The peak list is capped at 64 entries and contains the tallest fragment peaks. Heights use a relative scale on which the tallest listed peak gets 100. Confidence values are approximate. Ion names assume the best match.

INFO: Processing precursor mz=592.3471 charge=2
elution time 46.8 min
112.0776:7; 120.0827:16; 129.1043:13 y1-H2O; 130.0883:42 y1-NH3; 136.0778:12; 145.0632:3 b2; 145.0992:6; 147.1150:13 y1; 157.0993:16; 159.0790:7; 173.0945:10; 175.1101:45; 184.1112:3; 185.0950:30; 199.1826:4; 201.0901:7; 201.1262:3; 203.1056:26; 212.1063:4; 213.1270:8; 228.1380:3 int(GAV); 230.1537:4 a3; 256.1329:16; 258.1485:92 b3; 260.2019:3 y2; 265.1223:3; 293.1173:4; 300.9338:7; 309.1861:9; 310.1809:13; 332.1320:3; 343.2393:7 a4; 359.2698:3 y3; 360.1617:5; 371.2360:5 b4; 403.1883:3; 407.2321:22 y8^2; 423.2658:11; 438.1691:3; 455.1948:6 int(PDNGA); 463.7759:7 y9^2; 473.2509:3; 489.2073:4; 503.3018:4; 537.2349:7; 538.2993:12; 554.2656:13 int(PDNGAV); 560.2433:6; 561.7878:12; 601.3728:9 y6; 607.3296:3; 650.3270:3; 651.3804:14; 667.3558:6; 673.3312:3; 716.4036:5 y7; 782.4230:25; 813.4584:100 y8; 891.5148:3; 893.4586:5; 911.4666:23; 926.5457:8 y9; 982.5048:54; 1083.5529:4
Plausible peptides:
- SGLLPDNGAVIK (confident)
Elemental formula: C52H90N14O17
Calculated mass: 1182.6608 Da
Bonds covered: 8 of 11
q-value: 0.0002
Another precursor seems to contribute: TTAEMIDLYK [z=2] - b2 203.1056; y2 310.1809; b4 403.1883; y3 423.2658; y5 651.3804; y6 782.4230; y7 911.4666; y8 982.5048; y9 1083.5529

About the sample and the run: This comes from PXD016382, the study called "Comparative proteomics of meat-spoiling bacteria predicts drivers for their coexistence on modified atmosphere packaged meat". Conditions of this sample: material: bacterial cells; medium: meat simulation medium; time: exponential growth phase. Digestion enzyme: trypsin. Fragmentation was carried out by HCD, with Q Exactive HF-X as the instrument.